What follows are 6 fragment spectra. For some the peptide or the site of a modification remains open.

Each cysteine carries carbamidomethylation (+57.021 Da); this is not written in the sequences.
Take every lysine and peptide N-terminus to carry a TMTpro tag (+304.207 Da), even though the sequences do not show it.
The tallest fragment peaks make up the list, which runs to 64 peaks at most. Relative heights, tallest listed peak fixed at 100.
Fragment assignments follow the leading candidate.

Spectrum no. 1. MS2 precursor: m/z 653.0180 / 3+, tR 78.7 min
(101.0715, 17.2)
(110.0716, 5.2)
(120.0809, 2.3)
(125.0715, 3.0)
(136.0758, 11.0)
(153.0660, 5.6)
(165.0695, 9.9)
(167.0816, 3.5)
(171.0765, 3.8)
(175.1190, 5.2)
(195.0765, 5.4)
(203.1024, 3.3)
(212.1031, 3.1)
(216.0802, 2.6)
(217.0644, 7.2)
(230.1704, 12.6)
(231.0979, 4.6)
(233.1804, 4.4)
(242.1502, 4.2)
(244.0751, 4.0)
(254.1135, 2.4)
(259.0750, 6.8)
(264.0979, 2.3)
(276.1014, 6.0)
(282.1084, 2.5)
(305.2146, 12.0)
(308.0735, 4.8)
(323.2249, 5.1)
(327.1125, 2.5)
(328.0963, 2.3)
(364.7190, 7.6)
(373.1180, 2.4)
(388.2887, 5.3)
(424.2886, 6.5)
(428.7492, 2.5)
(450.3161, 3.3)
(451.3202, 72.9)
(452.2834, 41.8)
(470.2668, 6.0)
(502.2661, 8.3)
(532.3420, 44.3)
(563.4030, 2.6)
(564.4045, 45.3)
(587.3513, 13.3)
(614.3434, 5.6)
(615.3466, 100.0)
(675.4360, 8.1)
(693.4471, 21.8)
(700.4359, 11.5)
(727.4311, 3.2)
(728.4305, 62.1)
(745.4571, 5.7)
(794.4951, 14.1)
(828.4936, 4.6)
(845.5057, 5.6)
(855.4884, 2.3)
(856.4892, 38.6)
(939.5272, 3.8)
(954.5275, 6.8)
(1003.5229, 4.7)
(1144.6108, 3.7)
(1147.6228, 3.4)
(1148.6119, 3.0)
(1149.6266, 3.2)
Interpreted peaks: y1 at 451.3202, y2 at 564.4045, y3 at 693.4471, y4 at 794.4951, y5 at 954.5275, b1 at 452.2834, b2 at 615.3466, b3 at 728.4305, b4 at 856.4892, b5 at 1003.5229, y3-H2O at 675.4360, b5-CH4SO at 939.5272, a1 at 424.2886, a2 at 587.3513, a3 at 700.4359, a4 at 828.4936, internal-TE-CO at 203.1024, internal-TE at 231.0979, internal-IQ at 242.1502, internal-QM(+15.99) at 276.1014, internal-M(+15.99)C at 308.0735, immonium Q at 101.0715, immonium F at 120.0809, immonium Y at 136.0758, cleaved tag at 305.2146
Best candidate: FYIQM(+15.99)CTELK (0.50) or FYIQM(+15.99)CTEIK (0.50)

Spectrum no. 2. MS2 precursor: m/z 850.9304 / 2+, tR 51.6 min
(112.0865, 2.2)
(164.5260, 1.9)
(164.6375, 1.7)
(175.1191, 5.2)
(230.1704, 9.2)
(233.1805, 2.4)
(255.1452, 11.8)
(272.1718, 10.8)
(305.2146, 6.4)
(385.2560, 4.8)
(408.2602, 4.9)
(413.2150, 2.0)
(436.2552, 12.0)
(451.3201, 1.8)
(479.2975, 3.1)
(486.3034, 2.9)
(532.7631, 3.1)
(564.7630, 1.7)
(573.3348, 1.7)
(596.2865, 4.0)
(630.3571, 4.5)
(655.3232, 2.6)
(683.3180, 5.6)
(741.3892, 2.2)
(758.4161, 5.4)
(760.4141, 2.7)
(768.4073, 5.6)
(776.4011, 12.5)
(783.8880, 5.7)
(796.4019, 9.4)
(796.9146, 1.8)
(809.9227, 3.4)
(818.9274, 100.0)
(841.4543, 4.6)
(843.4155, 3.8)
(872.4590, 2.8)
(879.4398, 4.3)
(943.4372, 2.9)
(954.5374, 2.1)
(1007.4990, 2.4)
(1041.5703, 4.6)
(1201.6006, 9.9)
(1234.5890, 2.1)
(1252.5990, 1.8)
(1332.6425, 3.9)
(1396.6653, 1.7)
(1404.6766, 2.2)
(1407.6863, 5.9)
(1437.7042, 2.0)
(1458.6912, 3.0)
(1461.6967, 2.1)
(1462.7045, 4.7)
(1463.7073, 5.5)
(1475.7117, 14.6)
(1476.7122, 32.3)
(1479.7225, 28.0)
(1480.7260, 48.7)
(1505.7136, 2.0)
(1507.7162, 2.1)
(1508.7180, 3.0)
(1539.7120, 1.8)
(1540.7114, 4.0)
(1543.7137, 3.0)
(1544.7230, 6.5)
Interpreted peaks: y1 at 175.1191, y2 at 272.1718, y3 at 385.2560, y4 at 486.3034, y5 at 573.3348, y6 at 630.3571, y7 at 758.4161, b1 at 436.2552, b2 at 596.2865, b3 at 683.3180, b4 at 796.4019, b5 at 943.4372, y2-NH3 at 255.1452, y7-NH3 at 741.3892, y8-CH4SO at 841.4543, y9-CH4SO at 954.5374, y10-CH4SO at 1041.5703, y11-CH4SO at 1201.6006, b5-CH4SO at 879.4398, b6-CH4SO at 1007.4990, b9-CH4SO at 1252.5990, b11-H2O at 1508.7180, a1 at 408.2602, a3 at 655.3232, a4 at 768.4073, precursor-CH4SO++ at 818.9274, immonium R-NH3 at 112.0865, cleaved tag at 305.2146
Best candidate: MCSLM(+15.99)QGSTLPR (0.99)
Molecular formula: C63[13C]7H122N18[15N]2O22S3

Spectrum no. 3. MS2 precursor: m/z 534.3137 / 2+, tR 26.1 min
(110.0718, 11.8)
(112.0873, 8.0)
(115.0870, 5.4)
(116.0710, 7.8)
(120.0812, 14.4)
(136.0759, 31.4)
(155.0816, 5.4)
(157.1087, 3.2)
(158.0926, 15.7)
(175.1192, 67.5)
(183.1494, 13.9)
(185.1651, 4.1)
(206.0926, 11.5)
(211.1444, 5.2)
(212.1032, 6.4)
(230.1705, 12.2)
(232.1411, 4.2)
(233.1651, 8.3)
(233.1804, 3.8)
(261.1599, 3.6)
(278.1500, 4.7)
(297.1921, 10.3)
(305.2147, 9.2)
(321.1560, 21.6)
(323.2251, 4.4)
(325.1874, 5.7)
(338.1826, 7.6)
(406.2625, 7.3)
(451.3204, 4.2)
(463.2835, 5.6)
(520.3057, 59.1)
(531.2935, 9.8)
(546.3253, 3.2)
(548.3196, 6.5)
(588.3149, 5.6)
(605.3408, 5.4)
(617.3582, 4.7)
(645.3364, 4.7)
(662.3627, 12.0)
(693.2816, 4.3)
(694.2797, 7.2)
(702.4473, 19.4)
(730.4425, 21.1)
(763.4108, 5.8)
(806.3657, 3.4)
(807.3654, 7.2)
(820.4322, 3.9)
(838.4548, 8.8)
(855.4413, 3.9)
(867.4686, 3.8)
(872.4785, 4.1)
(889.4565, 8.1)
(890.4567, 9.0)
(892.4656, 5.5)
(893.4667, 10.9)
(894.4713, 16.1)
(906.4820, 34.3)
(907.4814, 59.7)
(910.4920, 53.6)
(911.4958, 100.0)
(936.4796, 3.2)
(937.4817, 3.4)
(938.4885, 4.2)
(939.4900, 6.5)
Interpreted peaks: y1 at 175.1192, y2 at 338.1826, y4 at 548.3196, y5 at 605.3408, y6 at 662.3627, b1 at 406.2625, b2 at 463.2835, b3 at 520.3057, b4 at 617.3582, b5 at 730.4425, y1-H2O at 157.1087, y1-NH3 at 158.0926, y2-NH3 at 321.1560, y4-NH3 at 531.2935, y5-NH3 at 588.3149, y6-NH3 at 645.3364, a5 at 702.4473, internal-GGP at 212.1032, internal-GGPI at 325.1874, immonium R-NH3 at 112.0873, immonium Y at 136.0759, cleaved tag at 305.2147
Best candidate: TGGPIYR (0.50) or TGGPLYR (0.50)

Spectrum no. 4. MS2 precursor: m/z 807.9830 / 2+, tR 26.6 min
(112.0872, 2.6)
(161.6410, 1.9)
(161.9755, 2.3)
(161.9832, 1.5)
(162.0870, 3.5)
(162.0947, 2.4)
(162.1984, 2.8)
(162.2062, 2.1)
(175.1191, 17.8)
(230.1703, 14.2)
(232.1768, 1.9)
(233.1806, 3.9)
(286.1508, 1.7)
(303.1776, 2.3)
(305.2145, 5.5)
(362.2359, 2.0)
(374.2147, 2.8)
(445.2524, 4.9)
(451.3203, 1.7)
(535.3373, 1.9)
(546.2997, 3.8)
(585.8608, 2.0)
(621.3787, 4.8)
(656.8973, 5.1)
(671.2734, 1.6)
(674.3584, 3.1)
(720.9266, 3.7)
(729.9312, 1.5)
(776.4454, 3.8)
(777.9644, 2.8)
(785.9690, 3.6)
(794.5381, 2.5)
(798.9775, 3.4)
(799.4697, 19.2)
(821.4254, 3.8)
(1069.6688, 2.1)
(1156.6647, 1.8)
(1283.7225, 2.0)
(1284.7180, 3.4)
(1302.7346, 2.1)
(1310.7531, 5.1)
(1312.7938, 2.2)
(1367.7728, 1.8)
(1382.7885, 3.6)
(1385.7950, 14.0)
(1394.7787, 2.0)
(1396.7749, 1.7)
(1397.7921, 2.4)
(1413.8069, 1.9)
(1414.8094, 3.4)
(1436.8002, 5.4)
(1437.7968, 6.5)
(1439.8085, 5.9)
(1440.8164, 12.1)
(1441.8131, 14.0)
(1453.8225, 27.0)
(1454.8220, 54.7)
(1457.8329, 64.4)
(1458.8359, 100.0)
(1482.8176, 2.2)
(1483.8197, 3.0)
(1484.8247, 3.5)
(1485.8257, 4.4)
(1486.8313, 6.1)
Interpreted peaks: y1 at 175.1191, y2 at 303.1776, y3 at 374.2147, y4 at 445.2524, y5 at 546.2997, y6 at 674.3584, y7 at 821.4254, b1 at 362.2359, b2 at 794.5381, b4 at 1069.6688, b4++ at 535.3373, b5++ at 585.8608, b6++ at 621.3787, b7 at 1312.7938, b7++ at 656.8973, b8++ at 720.9266, y2-NH3 at 286.1508, precursor-H2O++ at 798.9775, precursor-NH3++ at 799.4697, immonium R-NH3 at 112.0872, cleaved tag at 305.2145
Best candidate: GKFQTAAQR (0.99)
Molecular formula: C59[13C]14H121N17[15N]4O19

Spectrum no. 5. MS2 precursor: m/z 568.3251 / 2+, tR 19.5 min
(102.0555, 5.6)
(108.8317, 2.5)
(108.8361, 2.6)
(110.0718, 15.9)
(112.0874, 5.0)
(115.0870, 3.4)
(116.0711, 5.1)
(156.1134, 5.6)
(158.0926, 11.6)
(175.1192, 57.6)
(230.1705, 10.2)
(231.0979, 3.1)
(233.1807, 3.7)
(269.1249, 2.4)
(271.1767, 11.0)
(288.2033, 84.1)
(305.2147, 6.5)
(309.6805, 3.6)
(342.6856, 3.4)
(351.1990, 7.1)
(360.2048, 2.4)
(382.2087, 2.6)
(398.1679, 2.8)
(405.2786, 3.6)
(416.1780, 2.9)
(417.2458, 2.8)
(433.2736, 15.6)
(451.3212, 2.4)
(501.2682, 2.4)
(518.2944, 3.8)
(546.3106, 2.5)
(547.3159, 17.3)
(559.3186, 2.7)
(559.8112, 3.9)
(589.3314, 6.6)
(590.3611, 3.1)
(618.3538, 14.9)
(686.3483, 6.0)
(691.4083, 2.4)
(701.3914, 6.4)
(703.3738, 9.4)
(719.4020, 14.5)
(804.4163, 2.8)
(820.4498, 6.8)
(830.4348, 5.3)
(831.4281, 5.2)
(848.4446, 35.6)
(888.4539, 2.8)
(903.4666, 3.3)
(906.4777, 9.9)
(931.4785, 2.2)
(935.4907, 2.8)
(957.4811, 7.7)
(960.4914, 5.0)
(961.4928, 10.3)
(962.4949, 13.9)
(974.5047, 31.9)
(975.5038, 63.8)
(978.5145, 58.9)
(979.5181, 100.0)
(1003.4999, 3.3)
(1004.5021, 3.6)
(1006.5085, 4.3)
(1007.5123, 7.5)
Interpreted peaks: y1 at 175.1192, y2 at 288.2033, y3 at 417.2458, y4 at 518.2944, y5 at 589.3314, y6 at 703.3738, b1 at 433.2736, b2 at 547.3159, b3 at 618.3538, b4 at 719.4020, b5 at 848.4446, y1-NH3 at 158.0926, y2-NH3 at 271.1767, y4-NH3 at 501.2682, y6-NH3 at 686.3483, b4-H2O at 701.3914, b5-H2O at 830.4348, a1 at 405.2786, a3 at 590.3611, a4 at 691.4083, a5 at 820.4498, precursor-H2O++ at 559.3186, precursor-NH3++ at 559.8112, internal-TE at 231.0979, internal-NATE at 416.1780, immonium E at 102.0555, immonium R-NH3 at 112.0874, cleaved tag at 305.2147
Best candidate: QNATEIR (0.99)
Molecular formula: C41[13C]7H83N13[15N]2O16

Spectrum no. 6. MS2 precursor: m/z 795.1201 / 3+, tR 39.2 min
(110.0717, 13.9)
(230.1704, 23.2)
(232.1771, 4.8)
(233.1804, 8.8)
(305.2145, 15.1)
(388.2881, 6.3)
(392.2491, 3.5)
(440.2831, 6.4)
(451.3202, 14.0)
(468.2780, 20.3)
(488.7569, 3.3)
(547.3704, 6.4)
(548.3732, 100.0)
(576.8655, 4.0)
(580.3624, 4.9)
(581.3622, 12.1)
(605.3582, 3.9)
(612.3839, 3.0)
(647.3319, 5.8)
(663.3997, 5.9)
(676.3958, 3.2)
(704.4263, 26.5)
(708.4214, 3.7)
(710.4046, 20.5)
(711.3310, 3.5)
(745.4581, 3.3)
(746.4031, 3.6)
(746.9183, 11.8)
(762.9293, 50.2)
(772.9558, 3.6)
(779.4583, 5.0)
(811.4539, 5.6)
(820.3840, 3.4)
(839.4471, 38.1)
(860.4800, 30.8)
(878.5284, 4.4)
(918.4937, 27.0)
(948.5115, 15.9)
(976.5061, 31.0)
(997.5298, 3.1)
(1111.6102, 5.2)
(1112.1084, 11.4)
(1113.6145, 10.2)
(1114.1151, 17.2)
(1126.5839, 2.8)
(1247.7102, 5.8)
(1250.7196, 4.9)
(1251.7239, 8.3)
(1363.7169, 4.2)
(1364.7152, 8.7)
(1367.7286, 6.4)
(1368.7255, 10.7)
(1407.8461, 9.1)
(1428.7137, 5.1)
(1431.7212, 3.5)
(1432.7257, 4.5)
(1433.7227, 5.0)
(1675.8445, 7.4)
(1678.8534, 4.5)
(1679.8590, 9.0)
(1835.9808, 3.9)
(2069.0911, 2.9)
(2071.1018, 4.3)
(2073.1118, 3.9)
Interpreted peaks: y1 at 451.3202, y2 at 548.3732, y3 at 663.3997, y5++ at 576.8655, y6++ at 612.3839, y8 at 1407.8461, y8++ at 704.4263, y9++ at 772.9558, b1 at 468.2780, b2 at 581.3622, b3 at 710.4046, b4 at 839.4471, b5 at 976.5061, b5++ at 488.7569, b11 at 1835.9808, b11++ at 918.4937, a1 at 440.2831, a4 at 811.4539, a5 at 948.5115, internal-GKD at 605.3582, internal-AGKD at 676.3958, internal-PSAGK at 745.4581, internal-PSAGKD at 860.4800, immonium H at 110.0717, cleaved tag at 305.2145
Best candidate: YLEEHPSAGKDPK (0.99)
Molecular formula: C89[13C]21H174N20[15N]6O31

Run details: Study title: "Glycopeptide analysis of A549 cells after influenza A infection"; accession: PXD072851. The protease here was trypsin. Precursor fragmentation: HCD.